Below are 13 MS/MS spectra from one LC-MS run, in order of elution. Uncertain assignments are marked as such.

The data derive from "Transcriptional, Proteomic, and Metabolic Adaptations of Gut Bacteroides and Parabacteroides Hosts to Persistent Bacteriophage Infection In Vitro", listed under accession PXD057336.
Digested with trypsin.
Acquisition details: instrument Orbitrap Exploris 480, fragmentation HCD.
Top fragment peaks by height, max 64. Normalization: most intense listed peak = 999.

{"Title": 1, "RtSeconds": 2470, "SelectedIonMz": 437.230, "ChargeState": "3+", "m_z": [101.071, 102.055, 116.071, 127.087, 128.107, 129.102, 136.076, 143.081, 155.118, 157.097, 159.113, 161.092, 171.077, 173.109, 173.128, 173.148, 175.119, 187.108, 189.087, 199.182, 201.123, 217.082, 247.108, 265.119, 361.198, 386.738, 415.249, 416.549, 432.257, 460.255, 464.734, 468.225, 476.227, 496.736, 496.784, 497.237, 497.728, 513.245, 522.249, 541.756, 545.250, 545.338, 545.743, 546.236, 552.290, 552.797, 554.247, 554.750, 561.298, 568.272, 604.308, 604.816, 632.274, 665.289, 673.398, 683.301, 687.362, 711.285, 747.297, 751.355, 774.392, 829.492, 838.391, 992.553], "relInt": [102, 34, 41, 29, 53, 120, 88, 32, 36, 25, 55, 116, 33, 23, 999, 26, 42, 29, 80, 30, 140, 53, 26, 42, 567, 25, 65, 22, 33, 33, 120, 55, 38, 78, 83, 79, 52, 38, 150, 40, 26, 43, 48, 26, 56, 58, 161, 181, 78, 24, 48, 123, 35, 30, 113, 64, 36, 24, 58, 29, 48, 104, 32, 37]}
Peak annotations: y3+ (432.257), y4+ (545.338), y5+ (673.398), y6++ (386.738), y7+ (829.492), y7++ (415.249), y8+ (992.553), y8++ (496.784), y9++ (561.298), y10++ (604.816), b2+ (189.087), y1-H2O+ (129.102), y9-H2O++ (552.290), y9-NH3++ (552.797), b2-H2O+ (171.077), a2+ (161.092), immonium Q (101.071), immonium E (102.055), immonium Y (136.076)
Top candidate: TSEYGVQLREK (confidence 99%)
Precursor neutral mass: 1308.668 Da

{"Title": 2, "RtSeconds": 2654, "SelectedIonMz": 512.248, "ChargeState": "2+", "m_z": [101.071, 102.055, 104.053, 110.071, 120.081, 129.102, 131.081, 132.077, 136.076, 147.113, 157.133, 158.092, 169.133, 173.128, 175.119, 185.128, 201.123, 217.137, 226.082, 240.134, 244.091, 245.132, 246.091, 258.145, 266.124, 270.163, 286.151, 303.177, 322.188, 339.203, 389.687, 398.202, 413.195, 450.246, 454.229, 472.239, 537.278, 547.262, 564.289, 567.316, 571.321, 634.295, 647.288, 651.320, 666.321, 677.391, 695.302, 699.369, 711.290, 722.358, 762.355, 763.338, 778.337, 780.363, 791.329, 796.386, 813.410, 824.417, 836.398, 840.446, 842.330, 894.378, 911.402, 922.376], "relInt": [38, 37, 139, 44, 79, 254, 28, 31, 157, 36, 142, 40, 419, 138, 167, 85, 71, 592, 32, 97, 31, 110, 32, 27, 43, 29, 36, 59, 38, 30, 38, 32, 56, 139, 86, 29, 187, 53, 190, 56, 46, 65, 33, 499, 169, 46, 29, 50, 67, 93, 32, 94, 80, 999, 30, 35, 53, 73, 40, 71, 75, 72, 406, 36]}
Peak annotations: y1+ (175.119), y3+ (303.177), b5+ (547.262), b6+ (634.295), y1-NH3+ (158.092), y3-NH3+ (286.151)
Top candidate: TAWTSSSAGR (confidence 60%)
Precursor neutral mass: 1022.481 Da
Another precursor seems to contribute: EKVDINNASNFQR (3+), giving b2+ (258.145), y3+ (450.246), b4+ (472.239), y4+ (564.289), y5+ (651.320), b6+ (699.369), y6+ (722.358), b7+ (813.410), y7+ (836.398)

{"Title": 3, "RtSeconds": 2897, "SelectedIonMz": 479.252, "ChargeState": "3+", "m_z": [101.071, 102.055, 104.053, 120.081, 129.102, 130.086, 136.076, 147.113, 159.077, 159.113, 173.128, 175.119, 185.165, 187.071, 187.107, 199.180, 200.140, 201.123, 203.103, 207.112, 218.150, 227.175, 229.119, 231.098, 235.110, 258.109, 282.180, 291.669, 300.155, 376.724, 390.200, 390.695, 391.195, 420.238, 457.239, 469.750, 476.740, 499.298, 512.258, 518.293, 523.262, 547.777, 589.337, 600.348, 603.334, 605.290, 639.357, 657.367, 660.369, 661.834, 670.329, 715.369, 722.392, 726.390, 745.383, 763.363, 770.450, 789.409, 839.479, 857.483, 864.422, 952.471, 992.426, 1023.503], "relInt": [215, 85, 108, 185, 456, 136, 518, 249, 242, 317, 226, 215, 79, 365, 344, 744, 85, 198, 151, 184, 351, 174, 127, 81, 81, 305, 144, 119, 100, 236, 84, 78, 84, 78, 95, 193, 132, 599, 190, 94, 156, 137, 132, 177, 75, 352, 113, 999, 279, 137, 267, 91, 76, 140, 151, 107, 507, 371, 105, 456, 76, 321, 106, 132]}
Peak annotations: y1+ (147.113), y2+ (218.150), y4+ (390.200), y5+ (518.293), y7+ (660.369), y8+ (789.409), y9+ (952.471), y9++ (476.740), y10+ (1023.503), y10++ (512.258), y11++ (547.777), y12++ (605.290), y13++ (661.834), b2+ (227.175), y1-H2O+ (129.102), y1-NH3+ (130.086), y2-H2O+ (200.140), y2-NH3+ (201.123), a2+ (199.180), internal-DAA (258.109), internal-LDA (300.155), immonium E (102.055), immonium Y (136.076)
Top candidate: ILDAAYEAAKGDAK (confidence 99%)
Precursor neutral mass: 1434.734 Da
Another precursor seems to contribute: VSLGTPQVR (2+), giving y1+ (175.119), b2+ (187.107), y4+ (499.298), y5+ (600.348), y6+ (657.367), y7+ (770.450), y8+ (857.483)

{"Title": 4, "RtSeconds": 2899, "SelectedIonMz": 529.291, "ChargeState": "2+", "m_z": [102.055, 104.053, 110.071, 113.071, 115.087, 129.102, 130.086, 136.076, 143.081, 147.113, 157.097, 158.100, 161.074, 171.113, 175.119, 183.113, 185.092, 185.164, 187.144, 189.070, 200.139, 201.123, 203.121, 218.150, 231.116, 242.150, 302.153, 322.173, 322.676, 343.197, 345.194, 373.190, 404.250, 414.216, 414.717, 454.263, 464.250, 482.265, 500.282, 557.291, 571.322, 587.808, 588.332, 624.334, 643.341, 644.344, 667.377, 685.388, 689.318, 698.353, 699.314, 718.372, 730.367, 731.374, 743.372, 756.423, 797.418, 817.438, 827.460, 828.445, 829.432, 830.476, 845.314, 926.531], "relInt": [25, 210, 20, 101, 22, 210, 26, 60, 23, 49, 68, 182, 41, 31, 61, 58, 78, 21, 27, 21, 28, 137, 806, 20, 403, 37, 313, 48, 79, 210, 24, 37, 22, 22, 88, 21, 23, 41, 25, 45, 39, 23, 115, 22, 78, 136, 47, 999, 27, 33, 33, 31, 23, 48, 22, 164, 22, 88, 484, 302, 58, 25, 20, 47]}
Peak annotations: y1+ (147.113), y4+ (404.250), y6+ (588.332), y7+ (685.388), y7++ (343.197), y8+ (756.423), y9+ (827.460), y10+ (926.531), b2+ (231.116), b3+ (302.153), b4+ (373.190), y1-H2O+ (129.102), y1-NH3+ (130.086), y7-H2O+ (667.377), a2+ (203.121), a4+ (345.194), internal-AA-CO (115.087), internal-AA (143.081), internal-PS-CO (157.097), internal-VA (171.113), internal-SI-H2O (183.113), internal-PS (185.092), internal-SI (201.123), internal-VAA (242.150), immonium M (104.053)
Top candidate: MVAAPPSSIGK (confidence 99%)
Precursor neutral mass: 1056.567 Da

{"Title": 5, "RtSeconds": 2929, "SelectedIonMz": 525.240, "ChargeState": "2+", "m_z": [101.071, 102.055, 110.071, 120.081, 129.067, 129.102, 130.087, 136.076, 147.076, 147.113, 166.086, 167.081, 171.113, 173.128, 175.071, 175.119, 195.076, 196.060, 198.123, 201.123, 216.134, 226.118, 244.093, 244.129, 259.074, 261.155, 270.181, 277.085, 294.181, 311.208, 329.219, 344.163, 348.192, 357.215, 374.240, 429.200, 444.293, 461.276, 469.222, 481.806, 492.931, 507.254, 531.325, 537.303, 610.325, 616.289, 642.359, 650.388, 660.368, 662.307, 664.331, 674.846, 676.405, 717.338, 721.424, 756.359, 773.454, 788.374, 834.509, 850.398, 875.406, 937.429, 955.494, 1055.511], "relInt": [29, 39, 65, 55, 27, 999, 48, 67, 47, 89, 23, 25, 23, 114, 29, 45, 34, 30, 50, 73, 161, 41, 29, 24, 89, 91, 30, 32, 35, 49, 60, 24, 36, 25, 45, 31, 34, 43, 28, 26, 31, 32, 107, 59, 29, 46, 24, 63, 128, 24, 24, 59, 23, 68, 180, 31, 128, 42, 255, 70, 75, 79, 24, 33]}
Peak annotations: y1+ (175.119), y3+ (469.222), y4+ (616.289), y5+ (717.338), y6+ (788.374), y7+ (875.406), b2+ (175.071), y7-H2O++ (429.200), b3-H2O+ (244.093), a2+ (147.076), immonium F (120.081), immonium Y (136.076)
Top candidate: SSSATFMYR (confidence 90%)
Precursor neutral mass: 1048.465 Da
Another precursor seems to contribute: SKLALYINK (2+), giving y1+ (147.113), b2+ (216.134), y2+ (261.155), b3+ (329.219), y3+ (374.240), y4+ (537.303), y5+ (650.388), b6+ (676.405), y6+ (721.424), y7+ (834.509)

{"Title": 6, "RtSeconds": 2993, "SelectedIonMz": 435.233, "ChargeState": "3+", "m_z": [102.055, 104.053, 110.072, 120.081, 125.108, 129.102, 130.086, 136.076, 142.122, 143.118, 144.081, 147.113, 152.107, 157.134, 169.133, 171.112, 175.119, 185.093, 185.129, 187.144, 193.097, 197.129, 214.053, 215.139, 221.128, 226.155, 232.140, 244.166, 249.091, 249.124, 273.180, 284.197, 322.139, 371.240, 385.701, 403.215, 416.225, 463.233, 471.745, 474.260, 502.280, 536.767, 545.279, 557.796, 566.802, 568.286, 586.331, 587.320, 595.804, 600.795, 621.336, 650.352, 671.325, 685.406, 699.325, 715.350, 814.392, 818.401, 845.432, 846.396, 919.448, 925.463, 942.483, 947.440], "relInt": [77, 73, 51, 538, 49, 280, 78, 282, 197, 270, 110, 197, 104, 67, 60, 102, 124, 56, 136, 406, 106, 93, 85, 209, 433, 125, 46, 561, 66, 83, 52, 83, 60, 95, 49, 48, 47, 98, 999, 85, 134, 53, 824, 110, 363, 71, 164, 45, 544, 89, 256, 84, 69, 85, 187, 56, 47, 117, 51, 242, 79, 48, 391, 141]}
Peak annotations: y1+ (147.113), y2+ (244.166), y7+ (845.432), y8+ (942.483), y8++ (471.745), y9++ (545.279), y10++ (595.804), b2+ (215.139), y1-H2O+ (129.102), y1-NH3+ (130.086), y2-H2O+ (226.155), y8-NH3+ (925.463), y8-NH3++ (463.233), y9-NH3++ (536.767), b2-H2O+ (197.129), a2+ (187.144), internal-TF-CO (221.128), internal-TF (249.124), internal-PAREN (568.286), internal-PARENM (699.325), immonium E (102.055), immonium M (104.053), immonium F (120.081)
Top candidate: LTFPARENMPK (confidence 99%)
Precursor neutral mass: 1302.677 Da

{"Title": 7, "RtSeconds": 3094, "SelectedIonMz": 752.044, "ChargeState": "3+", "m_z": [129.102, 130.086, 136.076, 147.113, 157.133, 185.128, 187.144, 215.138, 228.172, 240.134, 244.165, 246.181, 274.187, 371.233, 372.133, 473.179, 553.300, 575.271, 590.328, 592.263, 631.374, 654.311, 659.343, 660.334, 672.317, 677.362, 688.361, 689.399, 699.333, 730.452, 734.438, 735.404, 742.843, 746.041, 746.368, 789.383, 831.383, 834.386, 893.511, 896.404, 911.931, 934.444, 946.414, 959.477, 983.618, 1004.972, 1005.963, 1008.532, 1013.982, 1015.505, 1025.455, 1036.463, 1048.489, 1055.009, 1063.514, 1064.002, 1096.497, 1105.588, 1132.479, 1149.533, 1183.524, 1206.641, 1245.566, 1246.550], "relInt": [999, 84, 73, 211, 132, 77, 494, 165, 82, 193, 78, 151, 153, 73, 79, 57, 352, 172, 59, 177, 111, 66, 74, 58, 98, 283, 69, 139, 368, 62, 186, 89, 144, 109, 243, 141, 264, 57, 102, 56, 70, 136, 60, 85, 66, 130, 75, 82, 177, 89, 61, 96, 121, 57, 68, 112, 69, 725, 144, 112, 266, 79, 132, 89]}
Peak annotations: y1+ (147.113), y2+ (246.181), y5+ (631.374), y6+ (730.452), y7+ (893.511), y8+ (1008.532), y9+ (1105.588), y9++ (553.300), y10+ (1206.641), y13++ (789.383), y16++ (911.931), y18++ (1013.982), y19++ (1063.514), b2+ (228.172), b6+ (590.328), b7+ (677.362), b9+ (934.444), b10+ (1048.489), b11+ (1149.533), b11++ (575.271), b18++ (1004.972), y1-H2O+ (129.102), y1-NH3+ (130.086), y19-NH3++ (1055.009), b7-H2O+ (659.343), b7-NH3+ (660.334), parent-H2O+++ (746.041), parent-NH3+++ (746.368), internal-PC[Carbamidomethyl]N (372.133), internal-PC[Carbamidomethyl]NT (473.179), immonium Y (136.076)
Top candidate: KVGFSASPC[Carbamidomethyl]NTPDYVKQEVK (confidence 99%)
Precursor neutral mass: 2253.110 Da

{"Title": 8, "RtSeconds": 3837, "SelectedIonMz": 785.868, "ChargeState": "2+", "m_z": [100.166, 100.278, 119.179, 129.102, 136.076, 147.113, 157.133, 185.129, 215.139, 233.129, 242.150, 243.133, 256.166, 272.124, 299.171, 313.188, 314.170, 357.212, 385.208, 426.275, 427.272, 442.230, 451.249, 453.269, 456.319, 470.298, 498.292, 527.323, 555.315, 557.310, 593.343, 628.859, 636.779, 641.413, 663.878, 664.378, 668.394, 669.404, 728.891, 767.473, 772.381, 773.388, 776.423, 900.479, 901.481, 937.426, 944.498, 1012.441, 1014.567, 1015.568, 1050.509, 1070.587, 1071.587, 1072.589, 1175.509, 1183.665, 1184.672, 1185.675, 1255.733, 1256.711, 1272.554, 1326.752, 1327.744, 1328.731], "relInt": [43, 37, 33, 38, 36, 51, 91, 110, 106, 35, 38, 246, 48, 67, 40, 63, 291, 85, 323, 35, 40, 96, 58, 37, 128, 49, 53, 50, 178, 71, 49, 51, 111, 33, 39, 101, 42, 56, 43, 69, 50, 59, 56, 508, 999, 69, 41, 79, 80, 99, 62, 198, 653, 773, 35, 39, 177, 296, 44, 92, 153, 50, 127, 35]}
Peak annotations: y1+ (147.113), y8+ (1012.441), y9+ (1175.509), y10+ (1272.554), y10++ (636.779), b2+ (185.129), b3+ (299.171), y1-H2O+ (129.102), a2+ (157.133), immonium Y (136.076)
Top candidate: ALNPYTQNDEFMK (confidence 90%)
Precursor neutral mass: 1569.721 Da
Another precursor seems to contribute: LEAAIGIPEEELRK (2+), giving b2+ (243.133), b3+ (314.170), b4+ (385.208), b5+ (498.292), b6+ (555.315), b7+ (668.394), y7+ (900.479), y9+ (1070.587), y10+ (1183.665)

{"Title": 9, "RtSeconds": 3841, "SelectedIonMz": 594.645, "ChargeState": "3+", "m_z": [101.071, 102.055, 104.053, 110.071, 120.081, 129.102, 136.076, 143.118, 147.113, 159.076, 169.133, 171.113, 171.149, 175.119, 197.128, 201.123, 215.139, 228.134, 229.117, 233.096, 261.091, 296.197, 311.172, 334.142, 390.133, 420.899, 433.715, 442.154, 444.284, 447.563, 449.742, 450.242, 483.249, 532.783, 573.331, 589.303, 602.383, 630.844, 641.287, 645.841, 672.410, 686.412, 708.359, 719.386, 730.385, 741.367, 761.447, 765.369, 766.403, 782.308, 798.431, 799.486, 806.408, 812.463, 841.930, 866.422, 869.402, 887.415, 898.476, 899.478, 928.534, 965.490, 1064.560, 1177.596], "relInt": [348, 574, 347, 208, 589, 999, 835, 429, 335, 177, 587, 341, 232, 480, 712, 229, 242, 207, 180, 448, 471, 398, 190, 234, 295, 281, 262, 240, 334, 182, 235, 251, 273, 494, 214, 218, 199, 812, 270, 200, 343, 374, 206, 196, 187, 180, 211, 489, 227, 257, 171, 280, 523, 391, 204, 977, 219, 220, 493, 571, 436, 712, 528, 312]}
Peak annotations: y1+ (147.113), y10+ (1177.596), y10++ (589.303), y11++ (645.841), y12++ (719.386), y14++ (806.408), y15++ (841.930), b2+ (171.113), y1-H2O+ (129.102), a2+ (143.118), immonium Q (101.071), immonium E (102.055), immonium F (120.081)
Top candidate: VASSFIGFEQADRNLK (confidence 90%)
Precursor neutral mass: 1780.913 Da
Another precursor seems to contribute: QSQDLSVELNPVVVTGTGTHHR (4+), giving y1+ (175.119), y8+ (866.422), b8+ (887.415), y9+ (965.490), y10+ (1064.560)

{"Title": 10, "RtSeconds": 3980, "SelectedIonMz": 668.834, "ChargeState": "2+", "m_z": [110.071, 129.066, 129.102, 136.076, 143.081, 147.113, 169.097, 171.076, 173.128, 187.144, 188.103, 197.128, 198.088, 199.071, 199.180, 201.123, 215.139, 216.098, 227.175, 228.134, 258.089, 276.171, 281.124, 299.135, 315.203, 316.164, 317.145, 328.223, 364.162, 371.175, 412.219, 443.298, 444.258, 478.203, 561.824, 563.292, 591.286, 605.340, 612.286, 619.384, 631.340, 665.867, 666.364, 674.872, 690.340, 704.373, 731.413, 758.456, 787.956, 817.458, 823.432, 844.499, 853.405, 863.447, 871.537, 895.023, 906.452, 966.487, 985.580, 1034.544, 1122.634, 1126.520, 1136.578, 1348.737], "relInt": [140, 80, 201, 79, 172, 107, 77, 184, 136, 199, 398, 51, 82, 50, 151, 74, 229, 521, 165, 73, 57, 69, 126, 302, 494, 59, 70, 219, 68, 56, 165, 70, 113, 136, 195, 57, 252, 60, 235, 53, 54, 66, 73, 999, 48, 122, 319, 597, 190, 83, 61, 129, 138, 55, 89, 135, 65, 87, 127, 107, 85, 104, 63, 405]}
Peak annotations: y6+ (690.340), y7+ (853.405), y8+ (966.487), y9+ (1126.520), y10++ (612.286), b3+ (371.175), y3-NH3+ (316.164), immonium Y (136.076)
Top candidate: IPC[Carbamidomethyl]IYEVETGR (confidence 90%)
Precursor neutral mass: 1335.653 Da
Another precursor seems to contribute: NTTIIIPEHNIPAFKPAK (3+), giving y1+ (147.113), b2+ (216.098), y3+ (315.203), b3+ (317.145), y4+ (443.298), y7+ (758.456), y8+ (871.537), y9+ (985.580), y10+ (1122.634), y12+ (1348.737)

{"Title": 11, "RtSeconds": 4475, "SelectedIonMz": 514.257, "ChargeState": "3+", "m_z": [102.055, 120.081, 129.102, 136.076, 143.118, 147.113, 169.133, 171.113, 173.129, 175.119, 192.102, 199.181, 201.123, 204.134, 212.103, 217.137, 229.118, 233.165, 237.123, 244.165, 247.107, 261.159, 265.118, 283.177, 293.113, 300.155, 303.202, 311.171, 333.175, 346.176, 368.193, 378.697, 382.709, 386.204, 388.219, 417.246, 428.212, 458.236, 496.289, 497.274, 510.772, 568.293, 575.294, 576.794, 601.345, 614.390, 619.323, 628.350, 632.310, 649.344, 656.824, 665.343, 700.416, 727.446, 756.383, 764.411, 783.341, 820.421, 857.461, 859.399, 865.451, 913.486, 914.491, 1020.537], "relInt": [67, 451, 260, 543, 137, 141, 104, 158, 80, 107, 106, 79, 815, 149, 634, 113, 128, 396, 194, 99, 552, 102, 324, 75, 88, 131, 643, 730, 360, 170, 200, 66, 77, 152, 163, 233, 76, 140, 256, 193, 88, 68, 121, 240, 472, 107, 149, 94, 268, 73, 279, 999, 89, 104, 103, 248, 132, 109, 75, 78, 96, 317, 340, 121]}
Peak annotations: y1+ (147.113), y2+ (244.165), y7+ (820.421), y9+ (1020.537), y9++ (510.772), y10++ (575.294), y11++ (656.824), b2+ (229.118), y1-H2O+ (129.102), a2+ (201.123), immonium E (102.055), immonium F (120.081), immonium Y (136.076)
Top candidate: DLYESIEKGDFPK (confidence 99%)
Precursor neutral mass: 1539.749 Da

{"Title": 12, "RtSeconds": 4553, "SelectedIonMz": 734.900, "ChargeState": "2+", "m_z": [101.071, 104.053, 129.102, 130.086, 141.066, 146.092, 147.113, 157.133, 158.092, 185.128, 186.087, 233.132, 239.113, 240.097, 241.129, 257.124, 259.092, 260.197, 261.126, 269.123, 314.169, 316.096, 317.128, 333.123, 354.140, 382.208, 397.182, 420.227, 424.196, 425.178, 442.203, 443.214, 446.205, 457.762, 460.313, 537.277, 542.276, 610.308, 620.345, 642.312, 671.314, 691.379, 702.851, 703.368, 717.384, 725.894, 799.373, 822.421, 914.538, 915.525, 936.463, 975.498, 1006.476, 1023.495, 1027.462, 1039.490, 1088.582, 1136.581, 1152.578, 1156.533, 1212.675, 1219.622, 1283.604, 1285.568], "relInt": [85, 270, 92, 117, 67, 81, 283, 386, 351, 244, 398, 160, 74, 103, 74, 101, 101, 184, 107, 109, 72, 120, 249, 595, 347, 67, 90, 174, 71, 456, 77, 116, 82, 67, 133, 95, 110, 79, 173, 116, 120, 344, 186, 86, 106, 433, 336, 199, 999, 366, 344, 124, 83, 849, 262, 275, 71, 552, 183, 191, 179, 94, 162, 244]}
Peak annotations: y1+ (147.113), y2+ (260.197), y3+ (420.227), y8++ (457.762), y11+ (1212.675), b2+ (257.124), b4+ (442.203), y1-H2O+ (129.102), y1-NH3+ (130.086), b2-H2O+ (239.113), b2-NH3+ (240.097), b3-NH3+ (354.140), b4-H2O+ (424.196), b4-NH3+ (425.178), b5-H2O+ (537.277), a1+ (101.071), parent-H2O++ (725.894), internal-PNG (269.123), internal-LPNG (382.208)
Top candidate: QQNALPNGLIC[Carbamidomethyl]LK (confidence 99%)
Precursor neutral mass: 1467.785 Da
Another precursor seems to contribute: NAM[Oxidation]LSNMAC[Carbamidomethyl]SLIK (2+), giving b2+ (186.087), b3+ (333.123), b4+ (446.205), y4+ (460.313), y5+ (620.345), y6+ (691.379), y7+ (822.421), y8+ (936.463), y9+ (1023.495), y10+ (1136.581)

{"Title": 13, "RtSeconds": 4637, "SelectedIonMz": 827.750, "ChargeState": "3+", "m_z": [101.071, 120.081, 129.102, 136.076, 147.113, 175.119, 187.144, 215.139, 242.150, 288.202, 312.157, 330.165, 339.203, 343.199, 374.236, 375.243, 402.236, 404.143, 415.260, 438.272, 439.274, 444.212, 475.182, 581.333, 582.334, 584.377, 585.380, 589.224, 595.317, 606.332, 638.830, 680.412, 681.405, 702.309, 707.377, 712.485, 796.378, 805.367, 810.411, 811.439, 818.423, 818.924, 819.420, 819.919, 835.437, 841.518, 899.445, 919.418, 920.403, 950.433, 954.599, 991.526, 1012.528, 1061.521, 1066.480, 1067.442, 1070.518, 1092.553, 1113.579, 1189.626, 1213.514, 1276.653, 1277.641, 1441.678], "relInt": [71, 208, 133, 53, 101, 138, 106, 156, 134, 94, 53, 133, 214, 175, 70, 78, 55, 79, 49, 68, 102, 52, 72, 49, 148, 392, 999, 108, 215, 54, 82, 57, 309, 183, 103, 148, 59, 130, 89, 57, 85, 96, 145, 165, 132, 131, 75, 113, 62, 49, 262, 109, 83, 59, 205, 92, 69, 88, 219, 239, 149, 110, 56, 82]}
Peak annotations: y1+ (147.113), y5+ (606.332), y6+ (707.377), y7+ (835.437), y9+ (991.526), y11+ (1189.626), y11++ (595.317), y12+ (1276.653), y12++ (638.830), b3+ (242.150), b4+ (343.199), y1-H2O+ (129.102), y20-NH3++ (1061.521), a2+ (101.071), immonium F (120.081)
Top candidate: GAITPNSSQTTFSPTGVQTSLQMK (confidence 90%)
Precursor neutral mass: 2480.228 Da